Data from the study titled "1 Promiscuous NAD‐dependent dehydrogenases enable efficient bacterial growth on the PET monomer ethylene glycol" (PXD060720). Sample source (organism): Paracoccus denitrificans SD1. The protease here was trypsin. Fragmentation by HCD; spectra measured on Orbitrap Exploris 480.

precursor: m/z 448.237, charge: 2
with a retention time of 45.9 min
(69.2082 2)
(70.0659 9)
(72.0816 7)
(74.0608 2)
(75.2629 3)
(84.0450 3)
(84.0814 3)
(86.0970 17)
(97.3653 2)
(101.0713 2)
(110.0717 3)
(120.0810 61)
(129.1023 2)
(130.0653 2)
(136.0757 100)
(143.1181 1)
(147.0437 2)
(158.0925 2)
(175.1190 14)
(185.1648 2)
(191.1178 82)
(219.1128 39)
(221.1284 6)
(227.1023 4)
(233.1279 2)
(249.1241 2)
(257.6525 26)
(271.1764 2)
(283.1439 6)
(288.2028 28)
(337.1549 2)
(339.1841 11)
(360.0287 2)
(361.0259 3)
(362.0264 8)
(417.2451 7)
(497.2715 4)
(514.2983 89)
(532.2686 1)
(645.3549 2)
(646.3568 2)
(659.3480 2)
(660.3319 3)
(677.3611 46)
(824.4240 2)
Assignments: 175.1190 -> y1 | 288.2028 -> y2 | 417.2451 -> y3 | 514.2983 -> y4 | 257.6525 -> y4++ | 677.3611 -> y5 | 339.1841 -> y5++ | 824.4240 -> y6 | 219.1128 -> b2 | 158.0925 -> y1-NH3 | 271.1764 -> y2-NH3 | 497.2715 -> y4-NH3 | 659.3480 -> y5-H2O | 660.3319 -> y5-NH3 | 191.1178 -> a2 | 227.1023 -> internal-PE | 70.0659 -> immonium P | 84.0450 -> immonium E-H2O | 86.0970 -> immonium L/I | 120.0810 -> immonium F | 136.0757 -> immonium Y
Best match: AFYPELR
Confidence in the match: 99%
Formula: C43H62N10O11
Share of listed intensity explained: 89%
Backbone bonds with an ion: 6 of 6
Source protein: AMP nucleosidase (amn, A1AZ24)
Taxon: Paracoccus denitrificans
Residues the ladder does not order: none